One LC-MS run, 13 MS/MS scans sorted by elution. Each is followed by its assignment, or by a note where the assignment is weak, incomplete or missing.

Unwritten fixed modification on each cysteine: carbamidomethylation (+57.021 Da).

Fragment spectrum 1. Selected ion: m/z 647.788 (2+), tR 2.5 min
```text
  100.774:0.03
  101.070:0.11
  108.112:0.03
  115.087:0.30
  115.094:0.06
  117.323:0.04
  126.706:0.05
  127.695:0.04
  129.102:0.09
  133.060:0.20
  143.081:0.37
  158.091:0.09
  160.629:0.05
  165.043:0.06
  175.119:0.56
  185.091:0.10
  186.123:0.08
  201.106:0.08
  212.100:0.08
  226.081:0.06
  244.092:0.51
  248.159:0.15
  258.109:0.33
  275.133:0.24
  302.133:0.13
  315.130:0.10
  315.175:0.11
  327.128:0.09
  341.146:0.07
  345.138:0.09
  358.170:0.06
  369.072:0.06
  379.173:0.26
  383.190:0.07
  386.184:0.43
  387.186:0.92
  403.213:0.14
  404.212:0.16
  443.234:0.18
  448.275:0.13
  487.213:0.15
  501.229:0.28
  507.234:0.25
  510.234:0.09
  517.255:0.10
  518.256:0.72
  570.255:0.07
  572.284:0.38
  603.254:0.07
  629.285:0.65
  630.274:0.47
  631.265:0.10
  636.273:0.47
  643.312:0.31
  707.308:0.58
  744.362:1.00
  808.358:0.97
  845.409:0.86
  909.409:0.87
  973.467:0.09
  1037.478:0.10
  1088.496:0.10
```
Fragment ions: 101.07 = Q immonium, 115.09 = a2, 143.08 = b2, 158.09 = y1-NH3, 175.12 = y1, 258.11 = b3, 302.13 = int TAE, 315.13 = int ADQ, 315.18 = y3-CH4SO, 327.13 = int DQT-H2O, 345.14 = int DQT, 379.17 = y3, 443.23 = y4-CH4SO, 487.21 = b5, 507.23 = y4, 510.23 = y9-H2O^2, 570.26 = b6-H2O, 603.25 = y11-H2O^2, 636.27 = y5, 643.31 = y6-CH4SO, 707.31 = y6, 744.36 = y7-CH4SO, 808.36 = y7, 845.41 = y8-CH4SO, 909.41 = y8, 973.47 = y9-CH4SO, 1037.48 = y9, 1088.50 = y10-CH4SO
Leading candidate: AADQTTAEQGM[Oxidation]R - 99%
Chemical formula: C49H83N17O22S
Explained intensity: 56%
Bond coverage: 9 of 11
Measured neutral mass: 1293.561 Da
Order taken from the database: G10-M11

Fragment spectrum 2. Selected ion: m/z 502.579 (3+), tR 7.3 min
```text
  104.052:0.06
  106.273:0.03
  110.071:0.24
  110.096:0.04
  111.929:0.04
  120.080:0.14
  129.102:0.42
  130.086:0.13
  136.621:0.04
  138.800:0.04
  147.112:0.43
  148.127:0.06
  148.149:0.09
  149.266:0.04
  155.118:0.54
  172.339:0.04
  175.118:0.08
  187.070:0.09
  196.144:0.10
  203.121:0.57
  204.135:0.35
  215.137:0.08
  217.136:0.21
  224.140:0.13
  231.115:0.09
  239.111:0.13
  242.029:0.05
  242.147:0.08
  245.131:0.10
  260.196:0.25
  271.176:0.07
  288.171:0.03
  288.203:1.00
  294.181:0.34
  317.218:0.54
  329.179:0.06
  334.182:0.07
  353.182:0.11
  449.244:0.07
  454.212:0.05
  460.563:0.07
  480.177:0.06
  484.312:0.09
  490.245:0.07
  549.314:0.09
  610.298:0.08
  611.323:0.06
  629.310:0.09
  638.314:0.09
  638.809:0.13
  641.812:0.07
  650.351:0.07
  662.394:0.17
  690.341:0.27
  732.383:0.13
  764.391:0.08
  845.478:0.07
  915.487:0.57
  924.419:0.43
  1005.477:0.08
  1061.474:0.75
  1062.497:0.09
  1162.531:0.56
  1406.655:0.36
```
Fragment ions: 104.05 = M immonium, 110.07 = H immonium, 120.08 = F immonium, 129.10 = y1-H2O, 130.09 = y1-NH3, 147.11 = y1, 203.12 = a2, 231.12 = b2, 294.18 = y2, 629.31 = y10-H2O^2, 638.31 = y10^2, 650.35 = y5, 764.39 = y6, 924.42 = y7, 1061.47 = y8, 1162.53 = y9, 1406.66 = y11
Leading candidate: VMITHCNLNEFK - 99%
Chemical formula: C65H104N18O19S2
Explained intensity: 42%
Bond coverage: 9 of 11
Measured neutral mass: 1504.715 Da
Order taken from the database: L8-E10

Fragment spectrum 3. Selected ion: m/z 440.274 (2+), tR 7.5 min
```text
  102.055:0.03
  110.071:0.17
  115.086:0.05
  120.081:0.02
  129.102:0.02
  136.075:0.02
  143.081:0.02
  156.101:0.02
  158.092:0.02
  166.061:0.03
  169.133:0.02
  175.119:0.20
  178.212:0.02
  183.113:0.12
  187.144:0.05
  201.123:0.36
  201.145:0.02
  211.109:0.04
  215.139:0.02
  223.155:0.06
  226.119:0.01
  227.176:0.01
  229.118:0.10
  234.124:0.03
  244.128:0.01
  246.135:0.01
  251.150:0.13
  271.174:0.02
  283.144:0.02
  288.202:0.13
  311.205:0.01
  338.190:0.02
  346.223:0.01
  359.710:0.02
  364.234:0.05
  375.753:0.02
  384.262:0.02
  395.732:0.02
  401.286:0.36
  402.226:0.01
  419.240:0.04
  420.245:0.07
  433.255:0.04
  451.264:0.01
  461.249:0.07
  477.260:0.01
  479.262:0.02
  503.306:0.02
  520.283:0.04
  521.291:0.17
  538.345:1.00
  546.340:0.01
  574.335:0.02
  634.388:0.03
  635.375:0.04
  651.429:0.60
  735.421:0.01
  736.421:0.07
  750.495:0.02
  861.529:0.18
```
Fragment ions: 102.06 = a1, 110.07 = H immonium, 158.09 = y1-NH3, 175.12 = y1, 201.12 = a2, 211.11 = b2-H2O, 223.16 = int LH-CO, 227.18 = int LL, 229.12 = b2, 251.15 = int LH, 271.17 = y2-NH3, 288.20 = y2, 364.23 = int LHL, 375.75 = y6^2, 384.26 = y3-NH3, 401.29 = y3, 451.26 = a4, 461.25 = b4-H2O, 479.26 = b4, 538.35 = y4, 574.34 = b5-H2O, 651.43 = y5, 750.50 = y6
Leading candidate: EVLHLLR - 99%
Chemical formula: C40H70N12O10
Explained intensity: 72%
Bond coverage: 6 of 6
Measured neutral mass: 878.533 Da
Order taken from the database: none

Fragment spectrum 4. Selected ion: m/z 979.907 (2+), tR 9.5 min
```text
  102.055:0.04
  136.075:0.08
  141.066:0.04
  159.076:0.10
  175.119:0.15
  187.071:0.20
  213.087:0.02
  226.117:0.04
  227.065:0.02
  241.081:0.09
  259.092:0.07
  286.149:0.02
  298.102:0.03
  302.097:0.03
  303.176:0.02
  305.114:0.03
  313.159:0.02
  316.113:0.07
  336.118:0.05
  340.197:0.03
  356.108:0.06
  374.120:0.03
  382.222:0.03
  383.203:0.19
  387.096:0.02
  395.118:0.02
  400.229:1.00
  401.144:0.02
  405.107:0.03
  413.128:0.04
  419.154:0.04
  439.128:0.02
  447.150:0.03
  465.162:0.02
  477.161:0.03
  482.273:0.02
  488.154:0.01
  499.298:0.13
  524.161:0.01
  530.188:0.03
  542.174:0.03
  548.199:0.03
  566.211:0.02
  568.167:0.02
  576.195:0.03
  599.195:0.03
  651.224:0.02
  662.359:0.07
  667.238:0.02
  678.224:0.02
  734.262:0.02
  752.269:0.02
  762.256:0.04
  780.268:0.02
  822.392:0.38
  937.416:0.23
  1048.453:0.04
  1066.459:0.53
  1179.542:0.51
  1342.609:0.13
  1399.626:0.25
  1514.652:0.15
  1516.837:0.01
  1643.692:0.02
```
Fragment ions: 102.06 = E immonium, 136.08 = Y immonium, 159.08 = a2, 175.12 = y1, 187.07 = b2, 226.12 = int PQ, 241.08 = int EE-H2O, 259.09 = int EE, 286.15 = y2-NH3, 298.10 = b3-H2O, 302.10 = int EDG, 303.18 = y2, 316.11 = b3, 336.12 = int DGY, 356.11 = int EED-H2O, 374.12 = int EED, 383.20 = y3-NH3, 387.10 = int EDC-H2O, 400.23 = y3, 405.11 = int EDC, 439.13 = int DCY, 465.16 = int EDGY, 482.27 = y4-NH3, 499.30 = y4, 542.17 = b5-H2O, 568.17 = int EDCY, 599.20 = b6-H2O, 662.36 = y5, 752.27 = a7, 762.26 = b7-H2O, 780.27 = b7, 822.39 = y6, 937.42 = y7, 1048.45 = y8-H2O, 1066.46 = y8, 1179.54 = y9, 1342.61 = y10, 1399.63 = y11, 1514.65 = y12, 1643.69 = y13
Leading candidate: GEEEDGYIEDCYVPQR - 99%
Chemical formula: C82H119N21O33S
Explained intensity: 89%
Bond coverage: 14 of 15
Measured neutral mass: 1957.799 Da
Order taken from the database: G1-E2

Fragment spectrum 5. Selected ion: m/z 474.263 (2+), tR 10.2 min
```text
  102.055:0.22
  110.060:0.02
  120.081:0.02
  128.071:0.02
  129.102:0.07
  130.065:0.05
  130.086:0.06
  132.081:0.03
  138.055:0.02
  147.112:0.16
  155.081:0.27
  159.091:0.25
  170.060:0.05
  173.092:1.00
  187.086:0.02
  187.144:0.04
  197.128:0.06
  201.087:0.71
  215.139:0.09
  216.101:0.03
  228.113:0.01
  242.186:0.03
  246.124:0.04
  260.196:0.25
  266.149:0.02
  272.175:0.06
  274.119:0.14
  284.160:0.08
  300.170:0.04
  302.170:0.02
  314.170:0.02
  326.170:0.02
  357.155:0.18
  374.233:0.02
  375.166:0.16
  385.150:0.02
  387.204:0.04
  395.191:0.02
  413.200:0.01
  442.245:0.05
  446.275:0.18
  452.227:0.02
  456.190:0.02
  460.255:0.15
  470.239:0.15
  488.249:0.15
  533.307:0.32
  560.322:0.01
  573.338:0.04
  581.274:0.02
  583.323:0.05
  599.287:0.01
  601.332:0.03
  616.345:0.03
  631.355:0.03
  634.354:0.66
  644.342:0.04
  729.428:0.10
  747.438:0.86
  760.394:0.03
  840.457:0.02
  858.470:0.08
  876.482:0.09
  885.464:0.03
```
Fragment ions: 102.06 = E immonium, 129.10 = y1-H2O, 130.09 = y1-NH3, 147.11 = y1, 159.09 = W immonium, 173.09 = a2, 187.14 = int LT-CO, 197.13 = int LT-H2O, 201.09 = b2, 215.14 = int LT, 242.19 = y2-H2O, 246.12 = int SW-CO, 260.20 = y2, 272.18 = int WI-CO, 274.12 = int SW, 284.16 = int LTS-H2O, 300.17 = int WI, 302.17 = int LTS, 314.17 = b3, 357.16 = int TSW-H2O, 375.17 = int TSW, 387.20 = int SWI, 446.28 = y3, 488.25 = int LTSW, 533.31 = y4, 616.35 = y5-H2O, 634.35 = y5, 729.43 = y6-H2O, 747.44 = y6, 858.47 = y7-H2O, 876.48 = y7
Leading candidate: AELTSWIK - 99%
Chemical formula: C44H70N10O13
Explained intensity: 82%
Bond coverage: 7 of 7
Measured neutral mass: 946.511 Da
Order taken from the database: none

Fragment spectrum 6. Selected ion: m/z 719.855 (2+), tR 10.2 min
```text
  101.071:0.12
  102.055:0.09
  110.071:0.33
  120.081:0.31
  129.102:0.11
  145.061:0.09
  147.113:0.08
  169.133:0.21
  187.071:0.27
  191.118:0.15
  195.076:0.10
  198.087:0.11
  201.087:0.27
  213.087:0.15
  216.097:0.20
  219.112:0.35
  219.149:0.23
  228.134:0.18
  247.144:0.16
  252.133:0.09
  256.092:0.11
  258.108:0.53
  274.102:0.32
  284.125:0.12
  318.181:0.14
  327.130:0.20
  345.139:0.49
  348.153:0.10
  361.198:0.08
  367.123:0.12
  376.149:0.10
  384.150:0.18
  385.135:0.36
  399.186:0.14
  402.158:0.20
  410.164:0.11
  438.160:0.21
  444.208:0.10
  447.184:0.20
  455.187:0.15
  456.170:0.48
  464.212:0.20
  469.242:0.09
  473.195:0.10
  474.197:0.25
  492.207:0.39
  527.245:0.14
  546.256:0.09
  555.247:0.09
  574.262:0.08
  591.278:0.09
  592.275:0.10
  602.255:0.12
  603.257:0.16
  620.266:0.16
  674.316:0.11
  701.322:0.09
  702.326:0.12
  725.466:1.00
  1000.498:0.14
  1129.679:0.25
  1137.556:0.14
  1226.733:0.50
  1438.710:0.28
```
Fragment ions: 102.06 = E immonium, 110.07 = H immonium, 120.08 = F immonium, 129.10 = y1-H2O, 147.11 = y1, 1000.50 = y8, 1137.56 = y9, 1438.71 = parent
Leading candidate: AVMHFESFITEK - 90%
Chemical formula: C66H99N15O19S
Explained intensity: 12%
Bond coverage: 3 of 11
Measured neutral mass: 1437.695 Da
Order taken from the database: A1-M3, F5-E11

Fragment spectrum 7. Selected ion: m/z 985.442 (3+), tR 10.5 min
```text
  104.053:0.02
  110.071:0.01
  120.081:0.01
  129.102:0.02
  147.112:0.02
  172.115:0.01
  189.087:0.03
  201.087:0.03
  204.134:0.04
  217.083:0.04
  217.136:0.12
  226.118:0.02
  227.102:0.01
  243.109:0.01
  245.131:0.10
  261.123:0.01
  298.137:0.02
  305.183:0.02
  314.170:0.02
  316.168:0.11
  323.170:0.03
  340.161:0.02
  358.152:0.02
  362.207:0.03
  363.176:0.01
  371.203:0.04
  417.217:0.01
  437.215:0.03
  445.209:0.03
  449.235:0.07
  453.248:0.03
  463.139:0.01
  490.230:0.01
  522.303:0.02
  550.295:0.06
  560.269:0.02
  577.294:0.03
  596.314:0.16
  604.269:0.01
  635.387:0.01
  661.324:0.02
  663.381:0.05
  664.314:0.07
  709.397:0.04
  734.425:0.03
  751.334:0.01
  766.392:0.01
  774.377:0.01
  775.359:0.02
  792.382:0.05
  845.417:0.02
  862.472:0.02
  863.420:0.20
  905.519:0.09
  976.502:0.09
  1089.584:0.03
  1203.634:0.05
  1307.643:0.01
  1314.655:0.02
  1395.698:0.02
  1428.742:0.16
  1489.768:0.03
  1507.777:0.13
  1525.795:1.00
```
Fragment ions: 104.05 = M immonium, 110.07 = H immonium, 120.08 = F immonium, 129.10 = y1-H2O, 147.11 = y1, 189.09 = a2, 217.08 = b2, 371.20 = y3, 596.31 = y5, 709.40 = y6, 905.52 = y8, 1307.64 = y11, 1489.77 = y13-H2O, 1507.78 = y13
Leading candidate: SEMDSM[Oxidation]PYTQNFISCNQPVLPQHSK - 65%; alternatively SEM[Oxidation]DSMPYTQNFISCNQPVLPQHSK - 25%
The fragments leave the site open.
Measured neutral mass: 2953.304 Da

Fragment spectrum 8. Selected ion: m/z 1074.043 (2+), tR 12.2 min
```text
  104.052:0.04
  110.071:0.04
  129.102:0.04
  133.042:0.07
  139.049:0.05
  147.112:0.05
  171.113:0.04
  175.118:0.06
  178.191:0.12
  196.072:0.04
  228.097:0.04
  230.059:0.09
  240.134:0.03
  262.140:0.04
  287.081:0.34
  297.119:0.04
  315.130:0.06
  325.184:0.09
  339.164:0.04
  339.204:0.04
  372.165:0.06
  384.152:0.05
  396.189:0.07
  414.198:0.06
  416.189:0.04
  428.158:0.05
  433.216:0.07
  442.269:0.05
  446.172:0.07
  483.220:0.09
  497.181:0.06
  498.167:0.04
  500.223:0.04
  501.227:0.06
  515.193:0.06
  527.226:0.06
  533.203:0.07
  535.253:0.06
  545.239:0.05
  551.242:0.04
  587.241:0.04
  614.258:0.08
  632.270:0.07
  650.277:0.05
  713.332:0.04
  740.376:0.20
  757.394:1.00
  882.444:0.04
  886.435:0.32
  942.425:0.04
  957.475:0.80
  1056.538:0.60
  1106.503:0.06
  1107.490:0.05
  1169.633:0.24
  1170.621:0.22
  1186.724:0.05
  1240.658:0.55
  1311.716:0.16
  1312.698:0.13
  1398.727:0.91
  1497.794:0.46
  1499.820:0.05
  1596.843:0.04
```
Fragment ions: 104.05 = M immonium, 171.11 = int VA, 175.12 = y1, 228.10 = b3-H2O, 315.13 = b4-H2O, 325.18 = int PVQ, 416.19 = y4-NH3, 433.22 = y4, 446.17 = b5-H2O, 533.20 = b6-H2O, 632.27 = b7-H2O, 650.28 = b7, 740.38 = y7-NH3, 757.39 = y7, 886.44 = y8, 957.48 = y9, 1056.54 = y10, 1169.63 = y11, 1240.66 = y12, 1398.73 = y14, 1497.79 = y15
Leading candidate: STGSMSVVSAALVAEPVQNGSR - 99%
Chemical formula: C88H151N27O33S
Explained intensity: 66%
Bond coverage: 10 of 21
Measured neutral mass: 2146.071 Da
Order taken from the database: S1-V7, S9-A10, P16-Q18, N19-S21

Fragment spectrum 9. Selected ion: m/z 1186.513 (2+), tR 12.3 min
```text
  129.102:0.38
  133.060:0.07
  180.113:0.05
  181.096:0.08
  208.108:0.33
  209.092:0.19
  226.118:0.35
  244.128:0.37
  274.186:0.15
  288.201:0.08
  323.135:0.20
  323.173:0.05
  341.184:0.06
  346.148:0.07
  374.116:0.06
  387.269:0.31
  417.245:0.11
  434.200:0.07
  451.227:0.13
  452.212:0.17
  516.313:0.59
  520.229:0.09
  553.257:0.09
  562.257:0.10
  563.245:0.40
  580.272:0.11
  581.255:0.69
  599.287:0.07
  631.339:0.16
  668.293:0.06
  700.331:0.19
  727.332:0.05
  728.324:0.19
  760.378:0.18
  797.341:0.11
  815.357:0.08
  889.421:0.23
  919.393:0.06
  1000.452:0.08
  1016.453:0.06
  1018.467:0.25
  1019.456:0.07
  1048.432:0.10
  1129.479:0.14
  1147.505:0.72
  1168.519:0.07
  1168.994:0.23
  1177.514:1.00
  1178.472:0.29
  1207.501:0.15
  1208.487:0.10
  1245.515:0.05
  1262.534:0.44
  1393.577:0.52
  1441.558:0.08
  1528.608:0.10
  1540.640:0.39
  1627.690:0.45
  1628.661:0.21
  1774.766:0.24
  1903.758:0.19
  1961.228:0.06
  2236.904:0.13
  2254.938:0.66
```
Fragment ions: 208.11 = b2-H2O, 209.09 = b2-NH3, 226.12 = b2, 244.13 = int DK, 274.19 = y2, 323.14 = b3-H2O, 374.12 = int DEE, 387.27 = y3, 451.23 = b4-H2O, 452.21 = b4-NH3, 516.31 = y4, 580.27 = b5-H2O, 581.26 = b5-NH3, 631.34 = y5, 727.33 = b6-H2O, 728.32 = b6-NH3, 760.38 = y6, 815.36 = b7-NH3, 889.42 = y7, 1000.45 = y8-H2O, 1016.45 = y16^2, 1018.47 = y8, 1147.51 = y9, 1177.51 = parent-H2O^2, 1207.50 = b10-H2O, 1208.49 = b10-NH3, 1245.52 = y10-NH3, 1262.53 = y10, 1393.58 = y11, 1540.64 = y12, 1627.69 = y13, 2236.90 = b18-H2O, 2254.94 = b18
Leading candidate: QPDKEFSFMDEEEEDEIRV - 99%
Chemical formula: C101H150N24O40S
Explained intensity: 71%
Bond coverage: 15 of 18
Measured neutral mass: 2371.011 Da
Order taken from the database: Q1-P2, K4-F6

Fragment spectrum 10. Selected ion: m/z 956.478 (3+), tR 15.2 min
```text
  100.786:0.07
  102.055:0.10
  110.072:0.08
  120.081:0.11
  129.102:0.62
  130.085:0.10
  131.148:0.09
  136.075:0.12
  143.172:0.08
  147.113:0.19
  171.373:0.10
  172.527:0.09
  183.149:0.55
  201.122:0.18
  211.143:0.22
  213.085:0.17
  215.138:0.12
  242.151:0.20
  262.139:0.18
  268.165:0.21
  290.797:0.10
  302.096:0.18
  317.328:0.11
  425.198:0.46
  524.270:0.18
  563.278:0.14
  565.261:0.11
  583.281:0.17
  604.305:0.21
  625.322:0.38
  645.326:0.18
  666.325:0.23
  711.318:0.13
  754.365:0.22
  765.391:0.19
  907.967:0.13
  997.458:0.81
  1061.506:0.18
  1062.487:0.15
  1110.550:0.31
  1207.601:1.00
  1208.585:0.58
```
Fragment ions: 102.06 = E immonium, 120.08 = F immonium, 129.10 = y1-H2O, 130.09 = y1-NH3, 136.08 = Y immonium, 147.11 = y1, 183.15 = int PL-CO, 201.12 = int TV, 211.14 = int PL, 215.14 = b2, 262.14 = y2, 268.17 = int PLG, 302.10 = int GDE, 425.20 = y3, 524.27 = y4, 604.31 = y10^2, 625.32 = y5, 645.33 = int PLTFAD, 754.37 = y6, 997.46 = y8, 1110.55 = y9, 1207.60 = y10
Leading candidate: ITKPLTFADCVGDELPLGWETVYDK - 90%
Chemical formula: C131H199N29O41S
Explained intensity: 68%
Bond coverage: 10 of 24
Measured neutral mass: 2866.412 Da
Order taken from the database: I1-T2, K3-L15, G18-W19

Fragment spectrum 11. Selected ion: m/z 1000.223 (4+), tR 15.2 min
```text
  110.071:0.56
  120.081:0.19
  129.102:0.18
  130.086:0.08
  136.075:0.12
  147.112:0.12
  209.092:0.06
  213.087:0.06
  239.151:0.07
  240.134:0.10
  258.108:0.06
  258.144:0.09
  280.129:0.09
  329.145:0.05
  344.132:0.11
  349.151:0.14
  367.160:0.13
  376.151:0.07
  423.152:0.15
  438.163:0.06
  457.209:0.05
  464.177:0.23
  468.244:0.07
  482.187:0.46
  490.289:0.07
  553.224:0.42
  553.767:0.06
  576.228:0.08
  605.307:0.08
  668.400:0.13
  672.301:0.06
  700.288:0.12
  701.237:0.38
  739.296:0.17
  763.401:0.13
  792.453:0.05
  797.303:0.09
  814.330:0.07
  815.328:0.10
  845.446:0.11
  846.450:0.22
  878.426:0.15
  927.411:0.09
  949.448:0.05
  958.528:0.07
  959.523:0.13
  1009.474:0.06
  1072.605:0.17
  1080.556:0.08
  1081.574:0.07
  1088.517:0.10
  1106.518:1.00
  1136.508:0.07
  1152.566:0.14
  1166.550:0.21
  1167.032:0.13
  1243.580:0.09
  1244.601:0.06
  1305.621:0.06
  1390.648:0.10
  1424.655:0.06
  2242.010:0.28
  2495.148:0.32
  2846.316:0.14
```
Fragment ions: 110.07 = H immonium, 120.08 = F immonium, 129.10 = y1-H2O, 130.09 = y1-NH3, 136.08 = Y immonium, 147.11 = y1, 209.09 = b2, 213.09 = int PD, 258.11 = int EQ, 258.14 = y2-H2O, 349.15 = b4-H2O, 367.16 = b4, 376.15 = int PDY, 457.21 = int PMDL, 464.18 = b5-H2O, 468.24 = int PLEQ, 482.19 = b5, 490.29 = y4, 553.22 = b6, 553.77 = y9^2, 576.23 = int PDYAE, 605.31 = int PLEQH, 672.30 = a7, 700.29 = b7, 739.30 = int PDYAEY, 763.40 = y6, 878.43 = y7, 949.45 = y23^3, 1009.47 = y8, 1088.52 = y9-H2O, 1106.52 = y9, 1152.57 = b11, 1166.55 = b21^2, 1243.58 = y10, 1390.65 = y11, 2242.01 = y18, 2495.15 = b22, 2846.32 = y23
Leading candidate: [Gln->pyro-Glu]-QPGTDAFQKPVPLEQHPDYAEYIFHPMDLCTLEK - 99%
Chemical formula: C182H265N43O55S2
Explained intensity: 70%
Bond coverage: 17 of 33
Measured neutral mass: 3996.863 Da
Order taken from the database: Q1-P2, G3-T4, Q8-V11, P12-H16, P17-E21, L29-C30, T31-E33

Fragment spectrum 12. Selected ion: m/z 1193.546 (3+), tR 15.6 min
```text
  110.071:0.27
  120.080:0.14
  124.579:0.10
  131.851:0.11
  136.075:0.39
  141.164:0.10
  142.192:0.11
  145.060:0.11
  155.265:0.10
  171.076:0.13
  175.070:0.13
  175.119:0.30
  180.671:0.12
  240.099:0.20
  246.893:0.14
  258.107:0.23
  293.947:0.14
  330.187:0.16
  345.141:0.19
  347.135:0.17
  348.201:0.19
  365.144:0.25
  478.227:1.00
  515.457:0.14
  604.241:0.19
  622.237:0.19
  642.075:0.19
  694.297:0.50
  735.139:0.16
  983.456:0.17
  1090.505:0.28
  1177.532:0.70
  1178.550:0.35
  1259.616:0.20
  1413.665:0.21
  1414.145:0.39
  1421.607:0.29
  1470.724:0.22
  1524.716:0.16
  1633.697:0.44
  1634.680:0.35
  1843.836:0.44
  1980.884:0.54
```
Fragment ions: 110.07 = H immonium, 120.08 = F immonium, 136.08 = Y immonium, 145.06 = int SG, 175.07 = b2, 175.12 = y1, 258.11 = b3-H2O, 345.14 = b4-H2O, 348.20 = int HPI, 365.14 = int SGGY, 478.23 = y4, 622.24 = b7-H2O, 694.30 = y6, 1090.51 = y9, 1177.53 = y10, 1413.67 = y24^2, 1421.61 = y12, 1633.70 = y14, 1843.84 = y16, 1980.88 = y17
Leading candidate: SSTSGGYIFYTFSTVHPIPDEDSPWITDSTDR - 90%
Chemical formula: C160H228N38O56
Explained intensity: 62%
Bond coverage: 11 of 31
Measured neutral mass: 3577.616 Da
Order taken from the database: T3-I8, F9-V15, P17-I18, P19-D20, E21-D22, P24-I26, T27-D28, S29-D31

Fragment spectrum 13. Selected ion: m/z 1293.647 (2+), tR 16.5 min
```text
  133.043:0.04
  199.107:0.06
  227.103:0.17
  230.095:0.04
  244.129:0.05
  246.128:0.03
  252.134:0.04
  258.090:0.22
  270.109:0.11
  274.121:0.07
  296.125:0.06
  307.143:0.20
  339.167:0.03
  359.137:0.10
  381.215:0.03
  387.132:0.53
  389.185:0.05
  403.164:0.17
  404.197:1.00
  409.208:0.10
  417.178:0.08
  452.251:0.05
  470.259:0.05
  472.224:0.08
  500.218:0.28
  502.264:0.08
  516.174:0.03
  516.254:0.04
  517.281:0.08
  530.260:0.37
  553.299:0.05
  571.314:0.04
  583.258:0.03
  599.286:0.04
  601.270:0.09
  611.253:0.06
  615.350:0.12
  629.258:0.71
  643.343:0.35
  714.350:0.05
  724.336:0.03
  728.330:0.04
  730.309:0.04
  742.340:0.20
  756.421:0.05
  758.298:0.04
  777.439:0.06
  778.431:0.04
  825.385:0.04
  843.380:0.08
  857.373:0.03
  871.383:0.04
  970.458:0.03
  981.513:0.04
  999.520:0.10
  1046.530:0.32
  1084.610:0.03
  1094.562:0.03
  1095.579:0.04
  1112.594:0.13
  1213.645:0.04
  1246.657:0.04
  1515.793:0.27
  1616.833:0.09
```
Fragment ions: 133.04 = C(cam) immonium, 270.11 = int PGD, 307.14 = y2, 387.13 = int PEC, 403.16 = int ECL, 404.20 = y3, 417.18 = int PGDF, 470.26 = int PTASL, 500.22 = int PECL, 516.25 = int CLEI, 517.28 = y4, 530.26 = int PGDFL, 629.26 = int PECLE, 643.34 = int PGDFLI, 728.33 = b6, 742.34 = int PECLEI, 777.44 = y6, 857.37 = b7, 970.46 = b8, 1046.53 = y9, 1246.66 = y11, 1515.79 = y14, 1616.83 = y15
Leading candidate: EVPECLEITPTASLPGDFLIPCK - 90%
Chemical formula: C115H184N26O37S2
Explained intensity: 67%
Bond coverage: 10 of 22
Measured neutral mass: 2585.279 Da
Order taken from the database: E1-L6, P10-A12, S13-L14, P15-D17, F18-L19, C22-K23

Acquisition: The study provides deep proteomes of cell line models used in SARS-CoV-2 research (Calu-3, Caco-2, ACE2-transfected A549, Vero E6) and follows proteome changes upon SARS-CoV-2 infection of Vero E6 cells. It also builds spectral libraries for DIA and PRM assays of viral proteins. Sample conditions: material: cells. The protease used was trypsin. The mass spectrometer used for acquisition was Orbitrap Fusion Lumos.